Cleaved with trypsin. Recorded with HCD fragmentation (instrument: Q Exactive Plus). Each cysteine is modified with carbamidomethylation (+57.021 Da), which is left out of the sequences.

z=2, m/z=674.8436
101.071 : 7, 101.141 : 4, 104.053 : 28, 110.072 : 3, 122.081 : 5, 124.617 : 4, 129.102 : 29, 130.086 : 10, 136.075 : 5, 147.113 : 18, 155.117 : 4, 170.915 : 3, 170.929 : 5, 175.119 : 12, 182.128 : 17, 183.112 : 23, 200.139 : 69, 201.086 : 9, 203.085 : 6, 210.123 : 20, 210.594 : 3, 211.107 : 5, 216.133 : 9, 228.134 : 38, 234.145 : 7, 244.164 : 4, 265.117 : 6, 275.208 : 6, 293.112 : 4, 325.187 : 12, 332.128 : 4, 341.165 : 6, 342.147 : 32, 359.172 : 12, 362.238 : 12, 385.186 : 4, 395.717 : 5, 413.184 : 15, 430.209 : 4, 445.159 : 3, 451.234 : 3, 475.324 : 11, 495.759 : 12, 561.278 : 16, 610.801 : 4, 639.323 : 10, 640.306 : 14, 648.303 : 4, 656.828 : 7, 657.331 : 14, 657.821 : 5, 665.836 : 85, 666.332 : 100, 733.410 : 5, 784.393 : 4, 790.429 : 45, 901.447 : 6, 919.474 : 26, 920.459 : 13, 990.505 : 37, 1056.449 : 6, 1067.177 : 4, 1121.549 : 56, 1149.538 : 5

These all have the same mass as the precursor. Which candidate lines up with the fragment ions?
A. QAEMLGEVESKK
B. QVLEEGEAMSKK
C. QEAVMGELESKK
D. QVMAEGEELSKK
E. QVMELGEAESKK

D, namely QVMAEGEELSKK. b and y ions that find a matching peak: 3 for A, 6 for B, 6 for C, 15 for D and 9 for E.

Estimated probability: 99%
Peaks accounted for:
m/z 147.113: y1
m/z 275.208: y2
m/z 362.238: y3
m/z 475.324: y4
m/z 733.410: y6
m/z 790.429: y7
m/z 395.717: y7^2
m/z 919.474: y8
m/z 990.505: y9
m/z 495.759: y9^2
m/z 1121.549: y10
m/z 561.278: y10^2
m/z 228.134: b2
m/z 359.172: b3
m/z 430.209: b4
m/z 129.102: y1-H2O
m/z 130.086: y1-NH3
m/z 901.447: y8-H2O
m/z 451.234: y8-H2O^2
m/z 210.123: b2-H2O
m/z 211.107: b2-NH3
m/z 341.165: b3-H2O
m/z 342.147: b3-NH3
m/z 413.184: b4-NH3
m/z 1056.449: b10-H2O
m/z 101.071: a1
m/z 200.139: a2
m/z 665.836: p-H2O^2
m/z 666.332: p-NH3^2
m/z 201.086: AE internal
m/z 203.085: MA internal
m/z 216.133: SK internal
m/z 332.128: MAE internal
m/z 104.053: imm M